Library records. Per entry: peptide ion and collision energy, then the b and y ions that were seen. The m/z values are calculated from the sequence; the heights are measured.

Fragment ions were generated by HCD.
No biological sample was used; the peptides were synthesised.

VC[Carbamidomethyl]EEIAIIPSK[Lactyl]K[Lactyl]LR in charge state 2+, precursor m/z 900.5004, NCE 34
	175.119 <8> <y1+>
	260.106 <1> <b2+>
	288.203 <2> <y2+>
	488.319 <2> <y3+>
	493.306 <1> <y7++>
	688.435 <1> <y4+>
	702.313 <1> <b6+>
	775.467 <3> <y5+>
	815.397 <1> <b7+>
	872.520 <100> <y6+>
	985.604 <50> <y7+>
	1098.688 <35> <y8+>
	1169.725 <54> <y9+>
	1282.809 <16> <y10+>
	1411.852 <7> <y11+>
	1540.895 <8> <y12+>

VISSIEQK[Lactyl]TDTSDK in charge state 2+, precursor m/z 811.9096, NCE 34
	147.113 <27> <y1+>
	213.160 <88> <b2+>
	300.192 <22> <b3+>
	349.172 <38> <y3+>
	450.219 <27> <y4+>
	565.246 <35> <y5+>
	666.294 <36> <y6+>
	866.410 <40> <y7+>
	994.469 <28> <y8+>
	1123.511 <100> <y9+>
	1323.627 <45> <y11+>
	1410.659 <87> <y12+>

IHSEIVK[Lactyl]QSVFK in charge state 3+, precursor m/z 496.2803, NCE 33
	147.113 <53> <y1+>
	197.128 <2> <y3++>
	251.150 <73> <b2+>
	294.181 <71> <y2+>
	338.182 <18> <b3+>
	393.250 <14> <y3+>
	404.732 <7> <y6++>
	454.266 <4> <y7++>
	467.225 <100> <b4+>
	480.282 <50> <y4+>
	504.280 <5> <b8++>
	547.796 <2> <b9++>
	575.329 <7> <y9++>
	580.309 <94> <b5+>
	608.340 <51> <y5+>
	679.377 <50> <b6+>
	808.456 <74> <y6+>
	879.493 <11> <b7+>
	907.525 <8> <y7+>

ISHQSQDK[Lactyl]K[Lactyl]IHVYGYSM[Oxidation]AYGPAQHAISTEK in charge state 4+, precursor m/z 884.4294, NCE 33
	147.113 <16> <y1+>
	201.123 <4> <b2+>
	276.155 <6> <y2+>
	338.182 <17> <b3+>
	377.203 <4> <y3+>
	393.211 <5> <y7++>
	464.235 <18> <y4+>
	466.241 <16> <b4+>
	541.285 <17> <y10++>
	569.796 <14> <y11++>
	570.293 <14> <b13+++>
	577.319 <8> <y5+>
	648.356 <14> <y6+>
	651.328 <7> <y12++>
	686.846 <5> <y13++>
	723.870 <11> <b11++>
	773.405 <13> <b12++>
	785.415 <20> <y7+>
	796.358 <7> <b7+>
	854.936 <9> <b13++>
	883.447 <11> <b14++>
	885.412 <100> <y16++>
	913.474 <9> <y8+>
	913.923 <4> <y17++>
	964.979 <10> <b15++>
	984.511 <7> <y9+>
	996.474 <8> <b8+>
	1008.495 <8> <b16++>
	1024.494 <9> <b26+++>
	1081.564 <23> <y10+>
	1082.012 <7> <b17++>
	1117.531 <10> <b18++>
	1138.585 <36> <y11+>
	1196.591 <12> <b9+>
	1301.648 <9> <y12+>
	1309.675 <10> <b10+>
	1372.686 <9> <y13+>

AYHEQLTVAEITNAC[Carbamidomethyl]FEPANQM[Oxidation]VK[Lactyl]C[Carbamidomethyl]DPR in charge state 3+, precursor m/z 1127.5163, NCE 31
	175.119 <8> <y1+>
	272.172 <100> <y2+>
	372.167 <4> <b3+>
	387.199 <8> <y3+>
	471.738 <1> <b8++>
	501.209 <3> <b4+>
	571.777 <6> <b10++>
	628.320 <1> <b11++>
	629.268 <9> <b5+>
	678.843 <3> <b12++>
	735.865 <1> <b13++>
	742.352 <11> <b6+>
	747.345 <1> <y5+>
	771.383 <13> <b14++>
	840.379 <1> <y13++>
	843.400 <8> <b7+>
	851.399 <1> <b15++>
	942.468 <14> <b8+>
	1012.935 <1> <y16++>
	1013.505 <12> <b9+>
	1063.459 <1> <y17++>
	1073.499 <1> <b19++>
	1142.548 <13> <b10+>
	1255.632 <9> <b11+>
	1356.679 <1> <b12+>
	1470.722 <2> <b13+>
	1497.675 <1> <b25++>
	1541.759 <5> <b14+>
	1573.721 <1> <y26++>
	2024.862 <1> <y16+>

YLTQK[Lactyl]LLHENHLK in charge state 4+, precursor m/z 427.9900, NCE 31
	147.113 <100> <y1+>
	199.132 <9> <y3++>
	256.153 <1> <y4++>
	259.805 <1> <y6+++>
	260.197 <30> <y2+>
	277.155 <28> <b2+>
	297.500 <2> <y7+++>
	320.674 <1> <y5++>
	353.692 <3> <b5++>
	357.206 <4> <b8+++>
	378.202 <10> <b3+>
	389.204 <45> <y6++>
	401.900 <2> <y9+++>
	445.746 <33> <y7++>
	478.268 <10> <y11+++>
	502.288 <32> <y8++>
	506.261 <3> <b4+>
	511.299 <12> <y4+>
	602.346 <77> <y9++>
	666.375 <14> <y10++>
	706.377 <3> <b5+>
	716.899 <16> <y11++>
	777.400 <17> <y6+>
	890.484 <4> <y7+>
	1003.568 <4> <y8+>
	1203.684 <1> <y9+>

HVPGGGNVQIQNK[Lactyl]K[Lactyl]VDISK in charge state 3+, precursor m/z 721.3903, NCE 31
	147.113 <43> <y1+>
	234.145 <69> <y2+>
	237.135 <100> <b2+>
	281.166 <1> <y5++>
	310.151 <8> <b7++>
	347.229 <25> <y3+>
	359.685 <56> <b8++>
	391.209 <3> <b4+>
	423.714 <10> <b9++>
	448.230 <8> <b5+>
	462.256 <43> <y4+>
	480.257 <1> <b10++>
	481.282 <9> <y7++>
	505.252 <26> <b6+>
	538.303 <1> <y8++>
	544.286 <3> <b11++>
	561.324 <34> <y5+>
	602.333 <2> <y9++>
	619.295 <86> <b7+>
	701.365 <9> <b13++>
	718.363 <62> <b8+>
	722.904 <5> <y11++>
	761.440 <26> <y6+>
	772.438 <7> <y12++>
	829.460 <2> <y13++>
	846.422 <66> <b9+>
	959.506 <16> <b10+>
	961.556 <28> <y7+>
	963.518 <3> <y17++>
	965.013 <5> <b17++>
	1075.599 <40> <y8+>
	1087.564 <6> <b11+>
	1201.607 <9> <b12+>
	1203.658 <14> <y9+>
	1316.742 <20> <y10+>
	1401.723 <3> <b13+>
	1444.801 <6> <y11+>

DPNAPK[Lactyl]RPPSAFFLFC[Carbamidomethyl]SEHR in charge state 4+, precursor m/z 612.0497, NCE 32
	156.593 <12> <y2++>
	175.119 <79> <y1+>
	213.087 <43> <b2+>
	264.630 <7> <y4++>
	312.178 <60> <y2+>
	327.130 <62> <b3+>
	344.645 <4> <y5++>
	398.167 <78> <b4+>
	426.222 <8> <b7++>
	441.220 <19> <y3+>
	495.220 <4> <b5+>
	499.921 <2> <b13+++>
	528.253 <100> <y4+>
	566.791 <4> <b10++>
	675.844 <16> <b12++>
	695.336 <5> <b6+>
	805.920 <8> <b14++>
	851.437 <5> <b7+>
	879.454 <5> <b15++>
	1203.612 <5> <b11+>
	1350.680 <3> <b12+>
	1497.694 <2> <y12+>
	1497.749 <1> <b13+>

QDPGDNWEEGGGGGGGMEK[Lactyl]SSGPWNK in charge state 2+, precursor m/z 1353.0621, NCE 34
	147.113 <9> <y1+>
	244.093 <32> <b2+>
	261.156 <66> <y2+>
	447.235 <27> <y3+>
	544.288 <57> <y4+>
	601.309 <78> <y5+>
	688.341 <92> <y6+>
	775.373 <100> <y7+>
	975.489 <41> <y8+>
	1104.532 <31> <y9+>
	1231.519 <23> <y24++>
	1292.594 <18> <y11+>
	1349.615 <22> <y12+>
	1520.680 <23> <y15+>
	1634.723 <30> <y17+>
	1763.765 <24> <y18+>